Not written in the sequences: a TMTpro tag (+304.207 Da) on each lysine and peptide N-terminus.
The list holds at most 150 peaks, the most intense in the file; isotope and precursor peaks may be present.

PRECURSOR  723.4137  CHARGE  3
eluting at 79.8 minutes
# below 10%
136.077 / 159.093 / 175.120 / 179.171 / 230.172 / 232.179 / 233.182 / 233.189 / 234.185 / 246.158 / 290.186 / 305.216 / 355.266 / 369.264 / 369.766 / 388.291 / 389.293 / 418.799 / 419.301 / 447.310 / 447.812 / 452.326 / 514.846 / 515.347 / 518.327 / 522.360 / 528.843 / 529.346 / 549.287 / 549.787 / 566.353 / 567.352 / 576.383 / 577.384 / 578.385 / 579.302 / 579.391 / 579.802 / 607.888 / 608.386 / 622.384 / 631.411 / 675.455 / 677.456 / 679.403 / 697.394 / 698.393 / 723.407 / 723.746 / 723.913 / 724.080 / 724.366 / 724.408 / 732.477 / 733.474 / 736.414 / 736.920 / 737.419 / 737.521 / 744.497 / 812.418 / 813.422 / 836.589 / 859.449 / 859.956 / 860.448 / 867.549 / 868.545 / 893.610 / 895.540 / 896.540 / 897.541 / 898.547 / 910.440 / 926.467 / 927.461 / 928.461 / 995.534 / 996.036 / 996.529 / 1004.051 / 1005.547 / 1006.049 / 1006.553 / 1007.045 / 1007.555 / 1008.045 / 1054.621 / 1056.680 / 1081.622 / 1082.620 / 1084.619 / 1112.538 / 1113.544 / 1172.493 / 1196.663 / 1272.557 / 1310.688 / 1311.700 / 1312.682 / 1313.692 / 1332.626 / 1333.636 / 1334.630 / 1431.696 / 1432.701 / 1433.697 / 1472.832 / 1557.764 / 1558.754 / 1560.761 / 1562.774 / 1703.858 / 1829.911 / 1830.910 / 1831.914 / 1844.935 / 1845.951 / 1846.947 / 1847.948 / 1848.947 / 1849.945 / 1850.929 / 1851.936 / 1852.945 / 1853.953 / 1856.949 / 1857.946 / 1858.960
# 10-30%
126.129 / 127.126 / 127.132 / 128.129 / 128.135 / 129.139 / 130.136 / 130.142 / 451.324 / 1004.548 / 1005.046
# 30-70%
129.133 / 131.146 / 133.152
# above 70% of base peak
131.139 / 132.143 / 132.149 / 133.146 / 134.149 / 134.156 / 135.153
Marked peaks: [(126.129, "tag reporter"), (127.126, "tag reporter"), (127.132, "tag reporter"), (128.129, "tag reporter"), (128.135, "tag reporter"), (129.133, "tag reporter"), (129.139, "tag reporter"), (130.136, "tag reporter"), (130.142, "tag reporter"), (131.139, "tag reporter"), (131.146, "tag reporter"), (132.143, "tag reporter"), (132.149, "tag reporter"), (133.146, "tag reporter"), (133.152, "tag reporter"), (134.149, "tag reporter"), (134.156, "tag reporter"), (135.153, "tag reporter"), (136.077, "immonium Y"), (159.093, "immonium W"), (305.216, "tag ion"), (369.264, "b1++"), (369.766, "b1++ iso1"), (418.799, "b2++"), (419.301, "b2++ iso1"), (447.310, "b3++"), (447.812, "b3++ iso1"), (451.324, "y1"), (452.326, "y1 iso1"), (528.843, "b4++"), (529.346, "b4++ iso1"), (566.353, "y2"), (567.352, "y2 iso1"), (697.394, "y3"), (698.393, "y3 iso1"), (723.407, "precursor+++"), (736.414, "b7++"), (736.920, "b7++ iso1"), (737.419, "b7++ iso2"), (737.521, "b1"), (812.418, "y4"), (813.422, "y4 iso1"), (836.589, "b2"), (859.449, "b9++"), (859.956, "b9++ iso1"), (893.610, "b3"), (926.467, "y5"), (1056.680, "b4"), (1112.538, "y6"), (1113.544, "y6 iso1"), (1332.626, "y8"), (1333.636, "y8 iso1"), (1334.630, "y8 iso2"), (1431.696, "y9")]
Plausible peptides:
1. KVGYWNDMDK (almost certain, 99%)
PTMs: only the fixed ones
Formula: C80[13C]21H157N17[15N]6O26S
Error: +12.7 ppm
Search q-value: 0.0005
Measured neutral mass: 2167.219 Da
Order taken from the database: none

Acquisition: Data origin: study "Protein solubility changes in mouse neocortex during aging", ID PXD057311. Sample: Mus musculus. Sample details: run type: fraction series; material: neocortex; fraction: basic pH fraction 20. Proteolytic enzyme: trypsin. For these measurements the instrument was Orbitrap Exploris 480 and fragmentation was done by HCD.